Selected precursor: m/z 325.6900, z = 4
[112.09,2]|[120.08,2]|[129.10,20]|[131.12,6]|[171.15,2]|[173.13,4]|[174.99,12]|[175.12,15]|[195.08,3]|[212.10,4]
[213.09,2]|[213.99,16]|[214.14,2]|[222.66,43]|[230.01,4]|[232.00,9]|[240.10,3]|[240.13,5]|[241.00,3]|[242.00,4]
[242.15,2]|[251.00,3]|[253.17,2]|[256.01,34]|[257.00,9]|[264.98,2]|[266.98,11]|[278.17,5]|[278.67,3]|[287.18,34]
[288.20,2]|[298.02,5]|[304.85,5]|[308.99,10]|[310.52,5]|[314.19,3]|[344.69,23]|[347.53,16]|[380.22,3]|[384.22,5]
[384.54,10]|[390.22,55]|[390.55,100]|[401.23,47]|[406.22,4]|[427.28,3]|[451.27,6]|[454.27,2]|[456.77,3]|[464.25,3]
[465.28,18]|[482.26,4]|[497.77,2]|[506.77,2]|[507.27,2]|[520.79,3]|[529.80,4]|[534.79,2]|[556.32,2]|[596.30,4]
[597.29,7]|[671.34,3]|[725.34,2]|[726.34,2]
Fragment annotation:
401.23,y6++
222.66,y3++
287.18,y4++
344.69,y5++
465.28,y7++
175.12,y1
278.17,y4-H2O++
310.52,y7+++
482.26,b4-NH3
529.80,y8++
456.77,y7-NH3++
671.34,y5-NH3
314.19,y2-NH3
427.28,y3-NH3
520.79,y8-H2O++
556.32,y4-NH3
242.15,b2
112.09,immonium R-NH3
214.14,y3-NH3++
Peptide matches:
- LQEKLDELRR (confidence 99%)
Theoretical neutral mass: 1298.7306 Da; Bonds covered: 7 of 9; Protein's organism: Homo sapiens; Order not shown by the fragments: L1-Q2, L8-R9

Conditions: The sample was prepared from Homo sapiens. The sample was digested using trypsin. Peptide fragmentation: HCD.